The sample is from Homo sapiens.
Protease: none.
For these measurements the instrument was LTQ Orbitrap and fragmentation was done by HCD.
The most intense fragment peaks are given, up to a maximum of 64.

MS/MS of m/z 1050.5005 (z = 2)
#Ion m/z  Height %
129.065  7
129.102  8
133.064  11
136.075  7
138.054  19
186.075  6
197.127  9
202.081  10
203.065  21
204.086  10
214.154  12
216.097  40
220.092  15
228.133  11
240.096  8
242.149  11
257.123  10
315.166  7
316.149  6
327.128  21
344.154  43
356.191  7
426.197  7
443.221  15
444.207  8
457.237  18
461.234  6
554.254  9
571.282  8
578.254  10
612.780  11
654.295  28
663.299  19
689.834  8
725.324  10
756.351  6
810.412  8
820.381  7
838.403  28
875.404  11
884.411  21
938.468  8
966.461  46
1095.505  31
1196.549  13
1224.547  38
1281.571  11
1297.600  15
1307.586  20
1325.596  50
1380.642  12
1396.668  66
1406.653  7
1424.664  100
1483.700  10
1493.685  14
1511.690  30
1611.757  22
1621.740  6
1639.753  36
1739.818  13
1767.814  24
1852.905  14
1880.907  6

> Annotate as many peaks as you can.
136.075,imm Y
202.081,y2-H2O
203.065,y2-NH3
214.154,int. LQ-CO
216.097,int. SQ
220.092,y2
228.133,int. IN
242.149,int. LQ
257.123,int. QQ
315.166,y3-H2O
316.149,y3-NH3
344.154,int. SQQ
356.191,int. QIN
443.221,y4-H2O
444.207,y4-NH3
457.237,int. SQQI
461.234,y4
571.282,y5-H2O
578.254,b4
612.780,b9 2+
654.295,b10-H2O 2+
663.299,b10 2+
725.324,b5
756.351,b12 2+
810.412,a6
820.381,b13 2+
838.403,b6
875.404,b14-H2O 2+
884.411,b14 2+
938.468,a7
966.461,b7
1095.505,b8
1196.549,a9
1224.547,b9
1297.600,a10
1307.586,b10-H2O
1325.596,b10
1396.668,a11
1406.653,b11-H2O
1424.664,b11
1483.700,a12
1493.685,b12-H2O
1511.690,b12
1611.757,a13
1621.740,b13-H2O
1639.753,b13
1739.818,a14
1767.814,b14
1852.905,a15
1880.907,b15

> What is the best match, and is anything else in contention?
  YEERFLQEETVSQQINS, 99%

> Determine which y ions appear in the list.
y2 and y4.